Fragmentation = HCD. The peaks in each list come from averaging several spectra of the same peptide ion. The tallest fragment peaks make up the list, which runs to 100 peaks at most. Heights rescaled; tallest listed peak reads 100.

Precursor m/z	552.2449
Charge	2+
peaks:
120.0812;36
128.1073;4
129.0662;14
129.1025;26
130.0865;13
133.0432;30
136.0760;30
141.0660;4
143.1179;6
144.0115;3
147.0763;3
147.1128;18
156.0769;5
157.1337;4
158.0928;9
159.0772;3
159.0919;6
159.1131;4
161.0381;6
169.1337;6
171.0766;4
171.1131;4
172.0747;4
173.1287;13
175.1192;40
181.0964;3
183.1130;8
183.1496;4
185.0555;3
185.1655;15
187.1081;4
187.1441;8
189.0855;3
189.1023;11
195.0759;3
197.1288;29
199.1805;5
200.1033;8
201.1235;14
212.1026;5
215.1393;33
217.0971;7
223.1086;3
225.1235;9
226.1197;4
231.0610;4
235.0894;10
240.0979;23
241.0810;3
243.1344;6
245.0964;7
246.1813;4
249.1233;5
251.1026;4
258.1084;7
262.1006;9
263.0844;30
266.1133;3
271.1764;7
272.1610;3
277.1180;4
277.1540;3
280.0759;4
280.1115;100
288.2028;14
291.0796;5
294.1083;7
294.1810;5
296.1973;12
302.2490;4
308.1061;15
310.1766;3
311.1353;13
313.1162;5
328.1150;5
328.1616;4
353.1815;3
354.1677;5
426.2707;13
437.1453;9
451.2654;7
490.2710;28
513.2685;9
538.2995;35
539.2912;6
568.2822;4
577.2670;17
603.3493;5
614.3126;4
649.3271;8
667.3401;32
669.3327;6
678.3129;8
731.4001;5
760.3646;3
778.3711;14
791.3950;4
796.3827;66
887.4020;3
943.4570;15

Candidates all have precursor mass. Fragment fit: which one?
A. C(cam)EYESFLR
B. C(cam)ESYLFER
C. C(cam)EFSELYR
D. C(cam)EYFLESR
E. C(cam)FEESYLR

C(cam)FEESYLR, option E. b and y ion matches: 3 for A, 2 for B, 5 for C, 2 for D and 9 for E.

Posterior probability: 99%
Explained peaks:
  175.12 y1 +R
  288.20 y2 +L
  451.27 y3 +Y
  538.30 y4 +S
  667.34 y5 +E
  796.38 y6 +E
  943.46 y7 +F
  308.11 b2 +C(cam)F
  437.15 b3 +E
  158.09 y1-NH3
  271.18 y2-NH3
  649.33 y5-H2O
  778.37 y6-H2O
  133.04 a1
  280.11 a2
  223.11 int. SY-CO
  249.12 int. FE-CO
  251.10 int. SY
  277.12 int. FE
  277.15 int. YL
  120.08 imm(F)
  136.08 imm(Y)